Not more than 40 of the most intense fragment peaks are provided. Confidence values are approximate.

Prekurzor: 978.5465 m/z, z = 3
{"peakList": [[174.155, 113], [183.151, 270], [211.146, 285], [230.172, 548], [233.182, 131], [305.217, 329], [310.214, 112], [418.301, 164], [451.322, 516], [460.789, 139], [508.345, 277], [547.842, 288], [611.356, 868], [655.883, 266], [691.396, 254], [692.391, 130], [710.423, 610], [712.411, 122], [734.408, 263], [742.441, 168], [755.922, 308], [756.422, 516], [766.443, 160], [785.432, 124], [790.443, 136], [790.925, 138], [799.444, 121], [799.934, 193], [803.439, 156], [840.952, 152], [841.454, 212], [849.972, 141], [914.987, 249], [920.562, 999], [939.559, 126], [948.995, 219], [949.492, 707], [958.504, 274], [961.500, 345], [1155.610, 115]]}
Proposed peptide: (tmtpro)-LK(tmtpro)EDSEAESTESVPLVC(cam)K(tmtpro) (strong)
Modifications: a TMTpro tag on the N-terminus, a TMTpro tag on K2, carbamidomethylation on C17 and a TMTpro tag on K18
Bond coverage: 10 of 17
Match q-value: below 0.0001
From protein: Metabotropic glycine receptor (Gpr158, Q8C419)
Peak assignments: 183.15 = int PL-CO, 211.15 = int PL, 305.22 = intact tag, 310.21 = int VPL, 418.30 = b1+, 451.32 = y1+, 460.79 = y5++, 547.84 = b4++, 611.36 = y2+, 655.88 = b6++, 691.40 = b7++, 710.42 = y3+, 755.92 = b8++, 756.42 = b8++ 13C, 790.93 = b9-NH3++, 799.44 = b9++, 803.44 = y12-H2O++, 840.95 = b10-H2O++, 841.45 = b10-NH3++, 920.56 = y5+, 949.00 = b12-H2O++, 949.49 = b12-NH3++

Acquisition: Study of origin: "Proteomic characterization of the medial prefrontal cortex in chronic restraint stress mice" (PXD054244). The specimen is from Mus musculus. Experimental condition: material: medial prefrontal cortex. The peptides result from digestion with trypsin. Analysis was carried out on Orbitrap Fusion Lumos.